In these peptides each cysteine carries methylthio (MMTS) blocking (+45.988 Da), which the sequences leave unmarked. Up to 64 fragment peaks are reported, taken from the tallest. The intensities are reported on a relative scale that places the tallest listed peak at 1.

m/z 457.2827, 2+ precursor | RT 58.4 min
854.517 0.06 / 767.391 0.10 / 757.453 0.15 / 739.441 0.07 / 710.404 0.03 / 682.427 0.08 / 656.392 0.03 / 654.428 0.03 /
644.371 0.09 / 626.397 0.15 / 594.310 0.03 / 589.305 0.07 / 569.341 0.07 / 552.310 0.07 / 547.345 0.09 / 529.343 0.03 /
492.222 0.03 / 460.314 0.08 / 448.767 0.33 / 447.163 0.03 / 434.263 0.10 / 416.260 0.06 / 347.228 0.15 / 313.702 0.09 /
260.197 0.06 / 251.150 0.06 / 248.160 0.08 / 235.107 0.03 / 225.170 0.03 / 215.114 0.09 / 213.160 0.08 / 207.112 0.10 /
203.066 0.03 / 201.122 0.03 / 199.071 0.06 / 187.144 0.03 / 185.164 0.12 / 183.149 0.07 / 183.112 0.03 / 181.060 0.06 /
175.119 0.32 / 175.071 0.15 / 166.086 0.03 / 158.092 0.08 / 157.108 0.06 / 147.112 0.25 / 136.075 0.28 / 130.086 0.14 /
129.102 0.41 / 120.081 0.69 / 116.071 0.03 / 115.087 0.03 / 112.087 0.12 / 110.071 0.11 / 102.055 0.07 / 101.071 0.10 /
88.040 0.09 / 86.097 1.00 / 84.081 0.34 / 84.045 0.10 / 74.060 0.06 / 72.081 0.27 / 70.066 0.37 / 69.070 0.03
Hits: {"RLGELIGR": "99%"}
Elemental formula: C39H72N14O11
Calculated mass: 912.5505 Da
Error: +0.4 ppm
Source protein: Argininosuccinate lyase (ARG4, P04076)
Organism: Saccharomyces cerevisiae
Order taken from the database: G3-L5
Fragment annotation: immonium E-H2O (84.045); immonium L/I (86.097); immonium E (102.055); immonium R-NH3 (112.087); y1-H2O (157.108); y1-NH3 (158.092); y1 (175.119); y2-NH3 (215.114); prec-NH3(2+) (448.767); b5-NH3 (552.310); b5 (569.341); y6 (644.371); a6 (654.428); b6 (682.427); b7 (739.441); y7 (757.453)

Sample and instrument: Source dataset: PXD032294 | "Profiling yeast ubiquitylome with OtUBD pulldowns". In terms of species, the sample is from Saccharomyces cerevisiae. Conditions of this sample: material: whole cell lysate, affinity pulldown eluate; medium: YPD; time: mid-exponential phase. The proteins underwent trypsin digestion. Instrument of acquisition: Q Exactive.